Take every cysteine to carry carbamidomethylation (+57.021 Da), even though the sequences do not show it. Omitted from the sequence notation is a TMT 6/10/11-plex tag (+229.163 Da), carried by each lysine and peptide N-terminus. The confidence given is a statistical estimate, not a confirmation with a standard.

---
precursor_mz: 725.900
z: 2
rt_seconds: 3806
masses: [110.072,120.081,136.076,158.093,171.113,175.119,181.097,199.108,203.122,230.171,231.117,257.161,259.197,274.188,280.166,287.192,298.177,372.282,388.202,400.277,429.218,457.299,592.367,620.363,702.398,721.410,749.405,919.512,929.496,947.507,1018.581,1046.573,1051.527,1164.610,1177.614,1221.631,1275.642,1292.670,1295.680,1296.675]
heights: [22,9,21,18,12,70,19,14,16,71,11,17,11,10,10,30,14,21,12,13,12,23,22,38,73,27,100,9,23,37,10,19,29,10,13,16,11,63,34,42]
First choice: GLGYEPTVMVR
Confidence in the match: 99%
Explained intensity: 81% | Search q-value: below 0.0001 | Order not shown by the fragments: P6-T7
Fragment ions: 175.119 -> y1 +R; 274.188 -> y2 +V; 702.398 -> y6; 1051.527 -> y9 +GYE; 1164.610 -> y10 +L; 287.192 -> b1 +G; 400.277 -> b2 +L; 457.299 -> b3 +G; 620.363 -> b4 +Y; 749.405 -> b5 +E; 947.507 -> b7 +PT; 1046.573 -> b8 +V; 1177.614 -> b9 +M; 158.093 -> y1-17; 257.161 -> y2-17; 388.202 -> y3-17; 929.496 -> b7-18; 259.197 -> a1; 372.282 -> a2; 592.367 -> a4; 721.410 -> a5; 919.512 -> a7; 1018.581 -> a8; 171.113 -> internal LG; 181.097 -> internal PT-18; 199.108 -> internal PT; 203.122 -> internal VM-28; 231.117 -> internal VM; 280.166 -> internal PTV-18; 298.177 -> internal PTV; 429.218 -> internal PTVM; 136.076 -> Y immonium; 230.171 -> tag ion

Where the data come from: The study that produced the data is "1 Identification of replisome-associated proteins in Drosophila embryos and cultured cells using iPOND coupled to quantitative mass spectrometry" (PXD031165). Species sampled: Drosophila melanogaster. Peptides were produced with trypsin as the protease. Precursor fragmentation: HCD.